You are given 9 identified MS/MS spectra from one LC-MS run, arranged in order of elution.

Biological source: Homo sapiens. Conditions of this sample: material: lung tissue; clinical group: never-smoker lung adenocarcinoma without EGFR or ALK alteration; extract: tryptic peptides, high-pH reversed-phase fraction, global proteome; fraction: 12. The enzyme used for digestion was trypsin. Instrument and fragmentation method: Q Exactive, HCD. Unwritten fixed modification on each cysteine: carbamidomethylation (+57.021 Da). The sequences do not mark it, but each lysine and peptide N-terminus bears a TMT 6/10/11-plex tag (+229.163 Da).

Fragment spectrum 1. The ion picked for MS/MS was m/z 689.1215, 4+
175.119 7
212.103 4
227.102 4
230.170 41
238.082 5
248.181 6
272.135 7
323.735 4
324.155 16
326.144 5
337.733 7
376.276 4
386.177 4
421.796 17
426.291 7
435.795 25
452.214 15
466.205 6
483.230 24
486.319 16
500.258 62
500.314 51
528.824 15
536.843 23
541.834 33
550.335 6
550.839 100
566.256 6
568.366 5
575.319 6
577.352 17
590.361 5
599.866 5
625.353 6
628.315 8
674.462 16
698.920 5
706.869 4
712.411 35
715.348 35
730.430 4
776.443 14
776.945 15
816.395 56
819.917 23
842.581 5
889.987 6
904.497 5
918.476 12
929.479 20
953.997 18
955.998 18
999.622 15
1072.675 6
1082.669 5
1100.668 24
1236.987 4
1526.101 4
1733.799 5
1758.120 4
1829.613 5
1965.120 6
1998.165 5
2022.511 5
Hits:
1) SKPVETPPEQNGTLTSQPNNR picked at isotope +1 [95%]
Cleavages seen: 12 of 20
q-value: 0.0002
Taxon: Homo sapiens
Labelled peaks: 175.119 [y1], 500.258 [y4], 628.315 [y5], 715.348 [y6], 816.395 [y7], 929.479 [y8], 674.462 [b2], 337.733 [b2^2+], 435.795 [b4^2+], 999.622 [b5], 500.314 [b5^2+], 1100.668 [b6], 550.839 [b6^2+], 712.411 [b9^2+], 776.443 [b10^2+], 272.135 [y2-NH3], 386.177 [y3-NH3], 483.230 [y4-NH3], 1082.669 [b6-H2O], 541.834 [b6-H2O^2+], 590.361 [b7-H2O^2+], 1072.675 [a6], 212.103 [int(PN)], 227.102 [int(PE)], 324.155 [int(PPE)], 326.144 [int(PNN)], 452.214 [int(PPEQ)], 566.256 [int(PPEQN)], 230.170 [cleaved tag], 776.945 [b10^2+ iso1]

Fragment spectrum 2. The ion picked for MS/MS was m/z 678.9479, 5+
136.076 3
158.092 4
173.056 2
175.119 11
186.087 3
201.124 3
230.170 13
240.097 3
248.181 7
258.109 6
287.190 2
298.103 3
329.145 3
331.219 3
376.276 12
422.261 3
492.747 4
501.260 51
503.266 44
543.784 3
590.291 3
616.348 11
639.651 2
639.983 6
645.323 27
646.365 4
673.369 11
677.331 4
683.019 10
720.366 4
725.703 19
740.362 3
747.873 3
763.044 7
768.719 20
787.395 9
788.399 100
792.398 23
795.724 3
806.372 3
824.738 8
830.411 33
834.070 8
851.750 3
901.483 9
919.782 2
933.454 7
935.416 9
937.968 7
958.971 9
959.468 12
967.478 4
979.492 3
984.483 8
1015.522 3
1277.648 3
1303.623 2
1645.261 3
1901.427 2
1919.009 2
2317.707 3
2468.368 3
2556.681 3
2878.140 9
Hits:
1) TGDLGDINAEQLPGREHLNEPGTREGQTR picked at isotope +1 [98%]
Cleavages seen: 15 of 28
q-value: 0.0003
Taxon: Homo sapiens
Labelled peaks: 175.119 [y1], 590.291 [y5], 501.260 [y9^2+], 747.873 [y13^2+], 967.478 [y17^2+], 645.323 [y17^3+], 683.019 [y18^3+], 725.703 [y19^3+], 768.719 [y20^3+], 792.398 [y21^3+], 830.411 [y22^3+], 331.219 [b1], 503.266 [b3], 616.348 [b4], 673.369 [b5], 788.399 [b6], 901.483 [b7], 1015.522 [b8], 158.092 [y1-NH3], 984.483 [y9-NH3], 492.747 [y9-NH3^2+], 958.971 [y17-NH3^2+], 173.056 [int(GD)], 186.087 [int(NA)], 240.097 [int(EQ-H2O)], 258.109 [int(EQ)], 329.145 [int(AEQ)], 230.170 [cleaved tag], 959.468 [y17-NH3^2+ iso1]

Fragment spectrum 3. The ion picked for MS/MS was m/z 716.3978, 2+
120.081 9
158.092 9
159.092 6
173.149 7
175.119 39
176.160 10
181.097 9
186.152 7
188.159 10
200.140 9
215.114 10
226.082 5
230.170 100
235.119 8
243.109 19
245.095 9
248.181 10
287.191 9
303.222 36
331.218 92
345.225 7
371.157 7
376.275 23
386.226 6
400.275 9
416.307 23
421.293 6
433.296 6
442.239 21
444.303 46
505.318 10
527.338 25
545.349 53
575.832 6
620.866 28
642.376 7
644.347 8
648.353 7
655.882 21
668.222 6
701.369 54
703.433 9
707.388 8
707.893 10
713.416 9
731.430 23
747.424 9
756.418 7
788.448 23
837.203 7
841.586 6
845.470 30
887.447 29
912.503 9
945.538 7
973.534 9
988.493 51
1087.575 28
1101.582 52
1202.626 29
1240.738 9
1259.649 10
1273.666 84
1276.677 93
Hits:
1) TITWGGQNIGR [99%]
Cleavages seen: 9 of 10
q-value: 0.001
Taxon: Homo sapiens
Labelled peaks: 175.119 [y1], 345.225 [y3], 644.347 [y6], 701.369 [y7], 887.447 [y8], 988.493 [y9], 1101.582 [y10], 331.218 [b1], 444.303 [b2], 545.349 [b3], 731.430 [b4], 788.448 [b5], 845.470 [b6], 973.534 [b7], 1087.575 [b8], 158.092 [y1-NH3], 215.114 [y2-NH3], 442.239 [y4-NH3], 527.338 [b3-H2O], 713.416 [b4-H2O], 303.222 [a1], 416.307 [a2], 703.433 [a4], 945.538 [a7], 707.388 [precursor-H2O^2+], 243.109 [int(QN)], 159.092 [imm W], 230.170 [cleaved tag], 707.893 [precursor-H2O^2+ iso1]

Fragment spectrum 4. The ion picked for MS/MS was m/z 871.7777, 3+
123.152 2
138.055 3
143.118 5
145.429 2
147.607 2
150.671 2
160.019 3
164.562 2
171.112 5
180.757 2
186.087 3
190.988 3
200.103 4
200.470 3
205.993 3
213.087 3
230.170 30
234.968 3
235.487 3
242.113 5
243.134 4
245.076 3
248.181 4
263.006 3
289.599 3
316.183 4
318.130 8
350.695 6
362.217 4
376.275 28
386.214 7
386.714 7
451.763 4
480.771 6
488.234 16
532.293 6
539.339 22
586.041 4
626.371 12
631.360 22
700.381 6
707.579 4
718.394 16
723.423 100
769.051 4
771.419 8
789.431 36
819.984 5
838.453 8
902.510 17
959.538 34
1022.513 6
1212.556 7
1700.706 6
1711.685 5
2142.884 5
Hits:
1) SSQVSALGLEAQEDEDPSYK picked at isotope +2 [99%]
Cleavages seen: 11 of 19
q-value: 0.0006
Labelled peaks: 376.275 [y1], 539.339 [y2], 626.371 [y3], 723.423 [y4], 362.217 [y4^2+], 838.453 [y5], 532.293 [b3], 631.360 [b4], 718.394 [b5], 789.431 [b6], 902.510 [b7], 959.538 [b8], 700.381 [b5-H2O], 771.419 [b6-H2O], 143.118 [int(LG-CO)], 171.112 [int(LG)], 200.103 [int(AQ)], 213.087 [int(DP)], 243.134 [int(LE)], 245.076 [int(ED)], 230.170 [cleaved tag]

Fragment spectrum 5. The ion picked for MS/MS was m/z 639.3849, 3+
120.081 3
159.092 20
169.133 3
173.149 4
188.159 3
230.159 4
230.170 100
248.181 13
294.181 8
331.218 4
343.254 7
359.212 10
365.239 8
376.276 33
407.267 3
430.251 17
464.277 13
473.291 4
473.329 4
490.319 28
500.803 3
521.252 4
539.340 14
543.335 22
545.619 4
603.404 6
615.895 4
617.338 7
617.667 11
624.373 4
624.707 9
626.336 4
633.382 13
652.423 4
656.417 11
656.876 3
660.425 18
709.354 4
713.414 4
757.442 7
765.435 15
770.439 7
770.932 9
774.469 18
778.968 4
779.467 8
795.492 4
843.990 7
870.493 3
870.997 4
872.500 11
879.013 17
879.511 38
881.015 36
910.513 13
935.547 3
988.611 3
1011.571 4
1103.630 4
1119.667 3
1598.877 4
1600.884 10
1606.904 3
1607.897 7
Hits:
1) EALLRDTINGLNK picked at isotope +1 [99%]
Cleavages seen: 11 of 12
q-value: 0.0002
Taxon: Homo sapiens
Labelled peaks: 376.276 [y1], 490.319 [y2], 603.404 [y3], 660.425 [y4], 774.469 [y5], 1103.630 [y8], 778.968 [y12^2+], 359.212 [b1], 430.251 [b2], 543.335 [b3], 656.417 [b4], 464.277 [b6^2+], 656.876 [b10^2+], 713.414 [b11^2+], 770.439 [b12^2+], 473.291 [y2-NH3], 757.442 [y5-NH3], 795.492 [b5-NH3], 910.513 [b6-NH3], 1011.571 [b7-NH3], 331.218 [a1], 633.382 [precursor-NH3^3+], 230.170 [cleaved tag], 779.467 [y12^2+ iso1]

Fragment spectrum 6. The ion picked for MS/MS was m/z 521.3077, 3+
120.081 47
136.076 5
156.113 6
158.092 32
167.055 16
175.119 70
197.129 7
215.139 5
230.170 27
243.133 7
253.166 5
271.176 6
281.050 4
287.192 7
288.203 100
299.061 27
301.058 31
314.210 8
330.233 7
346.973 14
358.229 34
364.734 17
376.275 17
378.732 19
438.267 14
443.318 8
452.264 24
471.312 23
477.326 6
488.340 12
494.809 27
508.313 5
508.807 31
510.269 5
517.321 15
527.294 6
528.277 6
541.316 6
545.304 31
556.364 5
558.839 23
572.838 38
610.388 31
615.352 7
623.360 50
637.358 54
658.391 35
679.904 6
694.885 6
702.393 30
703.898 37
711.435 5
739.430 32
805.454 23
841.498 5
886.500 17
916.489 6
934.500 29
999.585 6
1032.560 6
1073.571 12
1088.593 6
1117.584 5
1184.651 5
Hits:
1) GALREFLQELR picked at isotope +1 [99%]
Cleavages seen: 10 of 10
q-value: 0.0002
Taxon: Homo sapiens
Labelled peaks: 175.119 [y1], 288.203 [y2], 545.304 [y4], 658.391 [y5], 805.454 [y6], 934.500 [y7], 287.192 [b1], 358.229 [b2], 471.312 [b3], 314.210 [b4^2+], 378.732 [b5^2+], 452.264 [b6^2+], 508.807 [b7^2+], 572.838 [b8^2+], 637.358 [b9^2+], 158.092 [y1-NH3], 271.176 [y2-NH3], 527.294 [y4-H2O], 528.277 [y4-NH3], 916.489 [y7-H2O], 1073.571 [y8-NH3], 610.388 [b4-NH3], 739.430 [b5-NH3], 886.500 [b6-NH3], 999.585 [b7-NH3], 330.233 [a2], 443.318 [a3], 215.139 [int(EL-CO)], 243.133 [int(EL)], 120.081 [imm F], 230.170 [cleaved tag]

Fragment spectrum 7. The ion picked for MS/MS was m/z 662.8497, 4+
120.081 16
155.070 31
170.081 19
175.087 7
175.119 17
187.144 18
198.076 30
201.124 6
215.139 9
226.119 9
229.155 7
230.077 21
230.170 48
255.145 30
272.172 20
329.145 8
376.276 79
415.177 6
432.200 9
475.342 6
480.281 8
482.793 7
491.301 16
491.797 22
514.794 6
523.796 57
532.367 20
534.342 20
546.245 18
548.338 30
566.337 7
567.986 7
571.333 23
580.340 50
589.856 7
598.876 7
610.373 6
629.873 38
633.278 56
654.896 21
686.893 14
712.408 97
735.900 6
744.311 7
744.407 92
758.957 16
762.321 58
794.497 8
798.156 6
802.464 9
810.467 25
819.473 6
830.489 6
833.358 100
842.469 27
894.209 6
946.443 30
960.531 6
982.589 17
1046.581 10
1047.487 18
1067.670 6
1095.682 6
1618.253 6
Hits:
1) M[Oxidation]RDVVLSIVNDLTIAESNCPR picked at isotope +1 [99%]
Cleavages seen: 15 of 20
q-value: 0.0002
Taxon: Homo sapiens
Labelled peaks: 175.119 [y1], 272.172 [y2], 432.200 [y3], 546.245 [y4], 633.278 [y5], 762.321 [y6], 833.358 [y7], 946.443 [y8], 1047.487 [y9], 480.281 [b6^2+], 1046.581 [b7], 523.796 [b7^2+], 580.340 [b8^2+], 629.873 [b9^2+], 686.893 [b10^2+], 744.407 [b11^2+], 255.145 [y2-NH3], 415.177 [y3-NH3], 744.311 [y6-H2O], 982.589 [b7-CH4SO], 514.794 [b7-H2O^2+], 571.333 [b8-H2O^2+], 735.900 [b11-NH3^2+], 842.469 [b13-H2O^2+], 187.144 [int(LT-CO)], 201.124 [int(LS)], 215.139 [int(LT)], 230.077 [int(ND)], 329.145 [int(VND)], 230.170 [cleaved tag]

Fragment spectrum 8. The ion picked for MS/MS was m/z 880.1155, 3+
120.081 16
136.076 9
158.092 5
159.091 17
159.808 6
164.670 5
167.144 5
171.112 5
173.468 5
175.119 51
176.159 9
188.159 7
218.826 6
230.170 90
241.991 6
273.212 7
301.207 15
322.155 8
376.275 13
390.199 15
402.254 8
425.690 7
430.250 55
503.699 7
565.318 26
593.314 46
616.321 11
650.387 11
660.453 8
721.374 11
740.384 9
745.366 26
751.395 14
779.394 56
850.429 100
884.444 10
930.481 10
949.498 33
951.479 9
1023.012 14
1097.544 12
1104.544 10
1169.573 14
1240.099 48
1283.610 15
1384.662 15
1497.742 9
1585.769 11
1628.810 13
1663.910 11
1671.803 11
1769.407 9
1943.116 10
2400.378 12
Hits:
1) AEYWAVSSLTGENVREFFFR picked at isotope +1 [90%]
Cleavages seen: 9 of 19
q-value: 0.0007
Taxon: Homo sapiens
Labelled peaks: 175.119 [y1], 616.321 [y4], 745.366 [y5], 1023.012 [y17^2+], 1104.544 [y18^2+], 301.207 [b1], 430.250 [b2], 593.314 [b3], 779.394 [b4], 850.429 [b5], 949.498 [b6], 158.092 [y1-NH3], 884.444 [y6-NH3], 1097.544 [y8-NH3], 1283.610 [y10-NH3], 1384.662 [y11-NH3], 1497.742 [y12-NH3], 1671.803 [y14-NH3], 273.212 [a1], 402.254 [a2], 565.318 [a3], 751.395 [a4], 171.112 [int(AV)], 120.081 [imm F], 136.076 [imm Y], 159.091 [imm W], 230.170 [cleaved tag]

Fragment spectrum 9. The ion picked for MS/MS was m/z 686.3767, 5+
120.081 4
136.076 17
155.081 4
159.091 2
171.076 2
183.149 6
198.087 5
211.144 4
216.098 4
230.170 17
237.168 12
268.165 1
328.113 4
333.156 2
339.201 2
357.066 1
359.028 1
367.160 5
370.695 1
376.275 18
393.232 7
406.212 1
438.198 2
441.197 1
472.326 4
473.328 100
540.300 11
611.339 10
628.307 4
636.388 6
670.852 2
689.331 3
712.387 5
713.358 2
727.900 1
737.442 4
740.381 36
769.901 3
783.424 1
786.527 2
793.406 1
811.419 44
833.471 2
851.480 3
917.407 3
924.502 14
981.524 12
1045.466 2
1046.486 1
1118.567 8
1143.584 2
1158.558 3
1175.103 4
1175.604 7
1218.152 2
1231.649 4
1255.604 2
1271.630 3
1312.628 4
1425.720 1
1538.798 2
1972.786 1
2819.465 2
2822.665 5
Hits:
1) YFAEALGPLQSFQARPDDLLINTYPK picked at isotope +2 [99%]
Cleavages seen: 16 of 25
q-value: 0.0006
Taxon: Homo sapiens
Labelled peaks: 376.275 [y1], 473.328 [y2], 237.168 [y2^2+], 636.388 [y3], 737.442 [y4], 851.480 [y5], 783.424 [y18^3+], 393.232 [b1], 540.300 [b2], 611.339 [b3], 740.381 [b4], 811.419 [b5], 924.502 [b6], 981.524 [b7], 1118.567 [b18^2+], 1175.103 [b19^2+], 1231.649 [b20^2+], 833.471 [y5-H2O], 793.406 [b5-H2O], 712.387 [a4], 155.081 [int(GP)], 183.149 [int(PL-CO)], 198.087 [int(QS-H2O)], 211.144 [int(PL)], 216.098 [int(QS)], 268.165 [int(LGP)], 328.113 [int(PDD)], 339.201 [int(PLQ)], 441.197 [int(PDDL)], 120.081 [imm F], 136.076 [imm Y], 230.170 [cleaved tag], 1175.604 [b19^2+ iso1]